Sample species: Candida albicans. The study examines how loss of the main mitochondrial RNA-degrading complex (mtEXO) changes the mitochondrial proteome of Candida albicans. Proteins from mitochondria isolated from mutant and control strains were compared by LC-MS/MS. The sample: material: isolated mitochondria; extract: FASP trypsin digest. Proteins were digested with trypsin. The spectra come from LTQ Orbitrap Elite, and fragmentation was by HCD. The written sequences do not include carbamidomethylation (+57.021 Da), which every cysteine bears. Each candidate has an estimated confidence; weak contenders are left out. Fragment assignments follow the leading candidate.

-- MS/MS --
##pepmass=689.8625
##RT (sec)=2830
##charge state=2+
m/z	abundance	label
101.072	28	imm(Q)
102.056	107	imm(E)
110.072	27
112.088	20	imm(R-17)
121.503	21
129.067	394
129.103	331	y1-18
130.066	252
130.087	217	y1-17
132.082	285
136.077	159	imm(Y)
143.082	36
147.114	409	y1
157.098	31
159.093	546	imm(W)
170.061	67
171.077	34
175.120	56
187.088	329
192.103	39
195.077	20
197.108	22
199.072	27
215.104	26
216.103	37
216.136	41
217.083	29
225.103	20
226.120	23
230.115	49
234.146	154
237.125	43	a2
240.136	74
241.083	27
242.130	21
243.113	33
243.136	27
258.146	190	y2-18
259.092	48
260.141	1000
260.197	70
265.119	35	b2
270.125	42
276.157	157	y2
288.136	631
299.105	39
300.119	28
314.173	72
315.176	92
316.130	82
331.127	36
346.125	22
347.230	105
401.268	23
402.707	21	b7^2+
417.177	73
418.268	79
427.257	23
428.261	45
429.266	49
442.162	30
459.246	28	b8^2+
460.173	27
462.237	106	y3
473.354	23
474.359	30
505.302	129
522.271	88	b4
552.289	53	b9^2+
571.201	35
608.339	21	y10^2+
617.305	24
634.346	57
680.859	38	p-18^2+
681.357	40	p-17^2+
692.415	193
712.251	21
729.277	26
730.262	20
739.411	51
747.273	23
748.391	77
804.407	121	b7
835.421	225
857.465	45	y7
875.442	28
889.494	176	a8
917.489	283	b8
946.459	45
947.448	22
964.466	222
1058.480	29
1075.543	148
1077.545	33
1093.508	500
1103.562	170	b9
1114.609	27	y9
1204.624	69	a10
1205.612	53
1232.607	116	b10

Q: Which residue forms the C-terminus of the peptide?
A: Residue: lysine (K).

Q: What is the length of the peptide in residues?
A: 11 residues long.

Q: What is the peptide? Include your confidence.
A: YTTRPQGIWEK (prob. 0.99)
Probable second peptide in the scan: TWEESNESALSK (2+), giving 234.15 y2 | 288.14 b2 | 347.23 y3 | 417.18 b3 | 418.27 y4 | 505.30 y5 | 634.35 y6 | 748.39 y7 | 835.42 y8 | 964.47 y9 | 1093.51 y10